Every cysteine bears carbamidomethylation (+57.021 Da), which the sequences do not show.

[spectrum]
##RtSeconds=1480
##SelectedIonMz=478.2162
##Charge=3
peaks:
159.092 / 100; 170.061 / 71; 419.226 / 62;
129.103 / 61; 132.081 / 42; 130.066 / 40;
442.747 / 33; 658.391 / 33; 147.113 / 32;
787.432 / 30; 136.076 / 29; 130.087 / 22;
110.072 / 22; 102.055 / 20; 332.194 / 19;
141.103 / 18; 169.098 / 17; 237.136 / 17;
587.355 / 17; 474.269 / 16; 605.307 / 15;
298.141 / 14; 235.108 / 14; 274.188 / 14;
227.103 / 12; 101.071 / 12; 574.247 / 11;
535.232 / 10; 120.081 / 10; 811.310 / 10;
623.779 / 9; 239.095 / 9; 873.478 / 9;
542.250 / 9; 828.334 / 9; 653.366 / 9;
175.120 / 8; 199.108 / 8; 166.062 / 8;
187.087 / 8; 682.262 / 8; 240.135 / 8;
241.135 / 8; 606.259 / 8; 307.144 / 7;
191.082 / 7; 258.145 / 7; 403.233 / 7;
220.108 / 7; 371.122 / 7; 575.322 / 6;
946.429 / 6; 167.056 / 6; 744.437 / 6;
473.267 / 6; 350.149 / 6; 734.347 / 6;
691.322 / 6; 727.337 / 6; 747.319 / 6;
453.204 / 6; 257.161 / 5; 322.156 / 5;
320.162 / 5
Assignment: WVHEM(ox)EWSGQK [99%]
Elemental formula: C64H89N17O19S; Precursor mass error: +1.8 ppm; Share of listed intensity explained: 41%; Measured neutral mass: 1431.627 Da
Peak labels: {"147.113": "y1 +K", "332.194": "y3 +GQ", "419.226": "y4 +S", "605.307": "y5 +W", "734.347": "y6 +E", "574.247": "y9++ +HEM(ox)", "623.779": "y10++ +V", "350.149": "b5++", "828.334": "b6 +E", "129.103": "y1-H2O", "130.087": "y1-NH3", "257.161": "y2-H2O", "258.145": "y2-NH3", "946.429": "y8-CH4SO", "542.250": "y9-CH4SO++", "101.071": "imm Q", "102.055": "imm E", "110.072": "imm H", "159.092": "imm W"}

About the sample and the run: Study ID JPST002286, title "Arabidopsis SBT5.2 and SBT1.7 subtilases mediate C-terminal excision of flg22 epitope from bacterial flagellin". Apoplastic fluid or o-chlorophenol-extracted culture medium proteins (or gel pieces) reduced with TCEP, alkylated, Lys-C/trypsin digested, C18 desalted; flagellin digests extracted without trypsin. Nano-LC C18, Q Exactive DDA, HCD top10. Conditions of this sample: organism: Arabidopsis thaliana; strain: Columbia; material: submerged culture medium; genotype: wild type; medium: B5 liquid medium with 1% sucrose; extract: Lys-C/trypsin digest. The peptides come from proteins digested with trypsin. Instrument: Q Exactive; fragmentation: HCD.